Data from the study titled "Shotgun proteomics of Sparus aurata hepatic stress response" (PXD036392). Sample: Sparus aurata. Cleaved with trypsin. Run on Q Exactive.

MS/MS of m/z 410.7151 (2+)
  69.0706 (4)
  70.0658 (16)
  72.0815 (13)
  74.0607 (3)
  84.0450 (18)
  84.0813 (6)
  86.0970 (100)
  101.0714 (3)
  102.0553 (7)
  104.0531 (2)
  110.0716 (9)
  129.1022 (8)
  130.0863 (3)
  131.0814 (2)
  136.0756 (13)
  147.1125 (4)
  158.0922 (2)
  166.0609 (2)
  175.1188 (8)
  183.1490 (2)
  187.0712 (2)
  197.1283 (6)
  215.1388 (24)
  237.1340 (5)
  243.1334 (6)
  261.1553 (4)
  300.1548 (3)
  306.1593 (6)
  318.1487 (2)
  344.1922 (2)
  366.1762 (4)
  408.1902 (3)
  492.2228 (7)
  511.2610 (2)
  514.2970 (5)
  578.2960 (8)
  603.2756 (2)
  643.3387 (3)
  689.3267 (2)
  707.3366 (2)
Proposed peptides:
* IEGLM(ox)NK 0.99
PTMs: oxidation on M5; Formula: C34H61N9O12S; Calculated mass: 819.4160 Da; Matched intensity: 67%; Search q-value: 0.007; Protein match: Fibrinogen alpha chain (fga, A0A671UFZ0); Location: 96-102; Neutral mass: 819.416 Da
Fragment annotation: 84.0450 [Imm-E-H2O], 84.0813 [Imm-K-NH3], 86.0970 [Imm-L/I], 102.0553 [Imm-E], 104.0531 [Imm-M], 129.1022 [y1-H2O], 130.0863 [y1-NH3], 147.1125 [y1], 187.0712 [internal-EG], 215.1388 [a2], 243.1334 [b2], 261.1553 [y2], 300.1548 [b3], 318.1487 [internal-GLM(ox)], 344.1922 [y3-CH4SO], 408.1902 [y3], 514.2970 [y5-CH4SO], 578.2960 [y5], 643.3387 [y6-CH4SO], 689.3267 [y6-H2O], 707.3366 [y6]